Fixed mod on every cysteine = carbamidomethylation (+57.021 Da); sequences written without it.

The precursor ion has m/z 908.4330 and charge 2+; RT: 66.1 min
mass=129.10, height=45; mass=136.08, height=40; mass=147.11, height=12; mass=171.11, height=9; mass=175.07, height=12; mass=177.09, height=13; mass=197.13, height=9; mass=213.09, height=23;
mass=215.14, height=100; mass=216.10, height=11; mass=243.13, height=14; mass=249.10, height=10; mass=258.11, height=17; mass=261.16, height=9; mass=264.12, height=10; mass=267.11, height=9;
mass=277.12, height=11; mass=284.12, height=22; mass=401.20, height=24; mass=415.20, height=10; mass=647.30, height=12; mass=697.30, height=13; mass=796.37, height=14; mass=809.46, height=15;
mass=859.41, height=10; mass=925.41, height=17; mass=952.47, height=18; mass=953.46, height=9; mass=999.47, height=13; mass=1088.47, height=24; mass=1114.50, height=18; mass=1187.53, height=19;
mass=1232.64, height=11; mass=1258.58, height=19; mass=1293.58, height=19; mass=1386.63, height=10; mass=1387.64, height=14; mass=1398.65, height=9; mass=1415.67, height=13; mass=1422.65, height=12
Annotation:
215.14	y2+
1387.64	y12+
697.30	b6+
796.37	b7+
925.41	b8+
1088.47	b9+
1187.53	b10+
1258.58	b11+
1386.63	b12+
197.13	y2-H2O+
136.08	imm Y
Possible peptides:
  EALDHMVEYVAQNTPV (prob. 98%)
Modified residues: none
Chemical formula: C79H122N20O27S
Intensity explained: 40%
Protein: Perilipin-3 (PLIN3, O60664)
Residues: 399-414
Specificity: one end was not made by the enzyme
Residues the ladder does not order: E1-D4, H5-M6, N13-T14, P15-V16

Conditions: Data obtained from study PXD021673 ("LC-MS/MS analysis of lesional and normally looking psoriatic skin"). The sample was sourced from Homo sapiens. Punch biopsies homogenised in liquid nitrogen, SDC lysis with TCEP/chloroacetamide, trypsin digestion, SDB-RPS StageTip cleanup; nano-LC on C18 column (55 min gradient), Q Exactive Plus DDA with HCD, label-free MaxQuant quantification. Sample conditions: material: healthy skin; clinical group: healthy volunteer. Peptides were generated by digestion with trypsin. The spectra were recorded with HCD fragmentation.